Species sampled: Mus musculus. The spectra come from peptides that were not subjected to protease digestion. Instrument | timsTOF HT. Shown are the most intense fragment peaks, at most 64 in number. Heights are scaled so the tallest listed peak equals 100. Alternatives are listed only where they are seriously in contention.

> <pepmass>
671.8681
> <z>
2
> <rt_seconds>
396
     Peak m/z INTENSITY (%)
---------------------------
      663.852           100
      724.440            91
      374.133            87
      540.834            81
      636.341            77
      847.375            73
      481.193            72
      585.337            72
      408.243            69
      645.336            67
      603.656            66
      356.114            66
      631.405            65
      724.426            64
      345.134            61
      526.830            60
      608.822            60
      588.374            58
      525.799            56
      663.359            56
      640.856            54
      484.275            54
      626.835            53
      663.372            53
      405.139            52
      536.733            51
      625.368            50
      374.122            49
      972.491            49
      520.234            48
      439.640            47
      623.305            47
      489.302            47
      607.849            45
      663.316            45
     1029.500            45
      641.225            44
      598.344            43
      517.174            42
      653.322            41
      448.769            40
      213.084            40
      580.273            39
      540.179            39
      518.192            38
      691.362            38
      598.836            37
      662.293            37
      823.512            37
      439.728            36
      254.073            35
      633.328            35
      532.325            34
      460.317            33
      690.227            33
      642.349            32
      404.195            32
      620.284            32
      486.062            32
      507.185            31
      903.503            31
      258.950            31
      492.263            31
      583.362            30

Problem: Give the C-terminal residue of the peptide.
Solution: E, that is, glutamate.

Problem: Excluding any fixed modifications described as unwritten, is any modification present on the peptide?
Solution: No.

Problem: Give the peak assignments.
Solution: y4 (520.234), y9 (1029.500), b6 (625.368), b7 +V (724.440), b8 +V (823.512), b10++ +KE (540.834), b11++ +D (598.344), y3-H2O (374.122), b10-NH3++ (532.325), precursor-NH3++ (663.359)

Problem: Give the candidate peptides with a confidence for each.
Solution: KGKPDVVVKEDE - 95%

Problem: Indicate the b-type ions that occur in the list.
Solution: b6, b7, b8, b10 and b11.

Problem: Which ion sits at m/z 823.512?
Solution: That peak, m/z 823.512, is b8: the first 8 residues (KGKPDVVV), charge 1+.

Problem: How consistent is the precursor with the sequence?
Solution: Compared with the calculated m/z (671.8643), the error amounts to +5.7 ppm.